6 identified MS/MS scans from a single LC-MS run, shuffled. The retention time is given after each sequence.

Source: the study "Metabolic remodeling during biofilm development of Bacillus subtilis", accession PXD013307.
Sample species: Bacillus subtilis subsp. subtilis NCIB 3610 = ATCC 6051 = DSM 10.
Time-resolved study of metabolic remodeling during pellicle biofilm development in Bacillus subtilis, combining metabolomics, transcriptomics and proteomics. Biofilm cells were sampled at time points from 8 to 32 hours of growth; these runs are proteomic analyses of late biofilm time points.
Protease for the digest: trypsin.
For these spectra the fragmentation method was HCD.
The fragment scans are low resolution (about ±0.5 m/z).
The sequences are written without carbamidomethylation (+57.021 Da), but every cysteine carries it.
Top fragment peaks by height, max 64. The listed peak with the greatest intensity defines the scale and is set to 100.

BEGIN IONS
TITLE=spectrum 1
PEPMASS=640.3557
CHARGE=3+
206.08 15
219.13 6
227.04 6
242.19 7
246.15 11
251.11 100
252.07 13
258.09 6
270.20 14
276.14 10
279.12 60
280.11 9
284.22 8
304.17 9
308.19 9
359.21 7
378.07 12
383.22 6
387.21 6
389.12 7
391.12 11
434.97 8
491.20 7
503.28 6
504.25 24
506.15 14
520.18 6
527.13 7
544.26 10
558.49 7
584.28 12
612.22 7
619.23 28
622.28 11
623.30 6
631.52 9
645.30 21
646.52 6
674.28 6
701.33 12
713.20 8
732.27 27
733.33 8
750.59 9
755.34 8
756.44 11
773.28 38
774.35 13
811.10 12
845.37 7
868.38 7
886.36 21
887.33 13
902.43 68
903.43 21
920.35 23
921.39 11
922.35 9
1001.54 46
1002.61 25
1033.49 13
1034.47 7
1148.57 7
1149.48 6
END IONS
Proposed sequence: HGLPVPDGFIIQTNALAR - confident
Labelled peaks:
246.15: y2
359.21: y3
544.26: y5
645.30: y6
886.36: y8
308.19: b3
504.25: b5
920.35: b9
1033.49: b10
527.13: y5-NH3
868.38: y8-H2O
491.20: y9-H2O++
902.43: b9-H2O
773.28: y7 or b8
887.33: y8 isotope
903.43: b9-H2O isotope
921.39: b9 isotope
1034.47: b10 isotope
Recorded at 51.4 min

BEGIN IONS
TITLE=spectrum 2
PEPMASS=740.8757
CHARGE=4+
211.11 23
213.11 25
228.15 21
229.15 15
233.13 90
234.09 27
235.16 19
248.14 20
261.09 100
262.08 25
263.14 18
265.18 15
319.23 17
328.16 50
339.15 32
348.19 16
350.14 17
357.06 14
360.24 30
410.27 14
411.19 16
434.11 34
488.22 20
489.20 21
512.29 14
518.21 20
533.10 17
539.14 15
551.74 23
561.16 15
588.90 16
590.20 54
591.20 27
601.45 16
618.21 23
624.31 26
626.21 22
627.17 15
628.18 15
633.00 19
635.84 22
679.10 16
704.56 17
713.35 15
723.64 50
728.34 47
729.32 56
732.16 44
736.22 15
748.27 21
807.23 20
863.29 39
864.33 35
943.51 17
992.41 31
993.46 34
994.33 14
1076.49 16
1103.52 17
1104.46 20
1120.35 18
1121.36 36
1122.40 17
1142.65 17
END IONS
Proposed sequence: VLDIGAGAGHTALAFSPYVQECIGVDATK - confident
Labelled peaks:
248.14: y2
319.23: y3
434.11: y4
533.10: y5
590.20: y6
863.29: y8
1120.35: y10
1104.46: y20++
213.11: b2
328.16: b3
626.21: b7
588.90: b13++
624.31: b14++
992.41: y9 or b11
591.20: y6 isotope
Recorded at 51.9 min

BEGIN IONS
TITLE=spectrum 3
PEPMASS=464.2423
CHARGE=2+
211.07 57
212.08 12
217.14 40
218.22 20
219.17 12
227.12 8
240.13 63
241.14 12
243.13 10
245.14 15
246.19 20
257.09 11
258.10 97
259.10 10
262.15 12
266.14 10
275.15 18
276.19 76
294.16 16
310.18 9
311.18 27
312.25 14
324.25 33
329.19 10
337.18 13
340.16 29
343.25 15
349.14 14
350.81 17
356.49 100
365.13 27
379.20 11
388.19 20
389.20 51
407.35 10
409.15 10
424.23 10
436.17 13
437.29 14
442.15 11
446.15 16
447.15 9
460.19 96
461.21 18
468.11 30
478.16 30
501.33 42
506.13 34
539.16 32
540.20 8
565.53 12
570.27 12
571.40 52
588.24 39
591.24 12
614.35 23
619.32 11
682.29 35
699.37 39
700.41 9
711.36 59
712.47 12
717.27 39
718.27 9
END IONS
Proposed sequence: [Gln->pyro-Glu]-QVEQALEK - confident
Labelled peaks:
276.19: y2
389.20: y3
460.19: y4
588.24: y5
717.27: y6
211.07: b2
340.16: b3
468.11: b4
539.16: b5
442.15: y4-H2O
570.27: y5-H2O
461.21: y4 isotope
540.20: b5 isotope
718.27: y6 isotope
Recorded at 31.0 min

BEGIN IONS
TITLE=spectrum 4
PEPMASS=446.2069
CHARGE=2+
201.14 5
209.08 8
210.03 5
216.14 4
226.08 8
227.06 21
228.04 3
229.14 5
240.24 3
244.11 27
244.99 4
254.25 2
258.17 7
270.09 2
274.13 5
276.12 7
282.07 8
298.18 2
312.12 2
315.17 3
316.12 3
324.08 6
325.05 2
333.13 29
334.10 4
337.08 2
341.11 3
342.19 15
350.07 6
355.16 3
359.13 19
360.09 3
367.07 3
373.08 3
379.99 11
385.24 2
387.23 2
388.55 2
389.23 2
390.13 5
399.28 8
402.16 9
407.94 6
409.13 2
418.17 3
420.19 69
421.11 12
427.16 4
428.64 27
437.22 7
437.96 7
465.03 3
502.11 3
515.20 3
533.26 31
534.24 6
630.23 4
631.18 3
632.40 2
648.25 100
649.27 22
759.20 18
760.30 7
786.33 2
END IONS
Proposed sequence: DQDISGEK - confident
Labelled peaks:
276.12: y2
333.13: y3
420.19: y4
533.26: y5
648.25: y6
244.11: b2
359.13: b3
315.17: y3-H2O
402.16: y4-H2O
226.08: b2-H2O
227.06: b2-NH3
341.11: b3-H2O
342.19: b3-NH3
216.14: a2
360.09: b3 isotope
421.11: y4 isotope
534.24: y5 isotope
649.27: y6 isotope
Recorded at 14.9 min

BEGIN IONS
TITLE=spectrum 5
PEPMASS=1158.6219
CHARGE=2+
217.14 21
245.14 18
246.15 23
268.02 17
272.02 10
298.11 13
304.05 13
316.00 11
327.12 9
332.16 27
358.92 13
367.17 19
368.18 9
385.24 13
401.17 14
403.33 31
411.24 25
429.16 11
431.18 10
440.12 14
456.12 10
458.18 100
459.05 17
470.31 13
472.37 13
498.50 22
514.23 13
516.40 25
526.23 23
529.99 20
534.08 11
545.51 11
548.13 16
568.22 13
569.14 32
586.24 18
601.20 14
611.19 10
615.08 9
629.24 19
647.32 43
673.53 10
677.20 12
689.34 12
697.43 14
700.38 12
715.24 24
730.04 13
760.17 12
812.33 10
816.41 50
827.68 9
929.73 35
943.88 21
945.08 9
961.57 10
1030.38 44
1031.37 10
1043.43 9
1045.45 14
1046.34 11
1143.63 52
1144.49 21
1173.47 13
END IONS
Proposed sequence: MISSEVLNSIVLTLTEQPDVK - confident
Labelled peaks:
246.15: y2
458.18: y4
586.24: y5
715.24: y6
816.41: y7
1030.38: y9
1143.63: y10
245.14: b2
332.16: b3
548.13: b5
647.32: b6
961.57: b9
401.17: b4-H2O
629.24: b6-H2O
217.14: a2
459.05: y4 isotope
1031.37: y9 isotope
1144.49: y10 isotope
Recorded at 69.6 min

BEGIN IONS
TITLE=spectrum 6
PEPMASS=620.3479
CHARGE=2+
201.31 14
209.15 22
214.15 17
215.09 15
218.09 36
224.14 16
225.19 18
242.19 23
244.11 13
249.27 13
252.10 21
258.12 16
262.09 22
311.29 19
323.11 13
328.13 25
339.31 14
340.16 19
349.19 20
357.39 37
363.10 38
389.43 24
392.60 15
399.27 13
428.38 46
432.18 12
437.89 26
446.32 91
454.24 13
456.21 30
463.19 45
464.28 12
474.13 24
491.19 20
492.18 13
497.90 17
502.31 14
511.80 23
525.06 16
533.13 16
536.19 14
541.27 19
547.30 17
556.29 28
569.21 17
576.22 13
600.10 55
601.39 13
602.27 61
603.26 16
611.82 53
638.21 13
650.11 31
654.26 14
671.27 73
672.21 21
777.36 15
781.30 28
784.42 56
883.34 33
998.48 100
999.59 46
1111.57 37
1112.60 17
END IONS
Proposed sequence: KIDVIAHNMAK - confident
Labelled peaks:
218.09: y2
349.19: y3
463.19: y4
600.10: y5
671.27: y6
784.42: y7
883.34: y8
998.48: y9
1111.57: y10
556.29: y10++
242.19: b2
456.21: b4
569.21: b5
777.36: b7
446.32: b8++
654.26: y6-NH3
224.14: b2-H2O
225.19: b2-NH3
340.16: b3-NH3
214.15: a2
547.30: b10++ or y10-H2O++
464.28: y4 isotope
672.21: y6 isotope
999.59: y9 isotope
1112.60: y10 isotope
Recorded at 22.8 min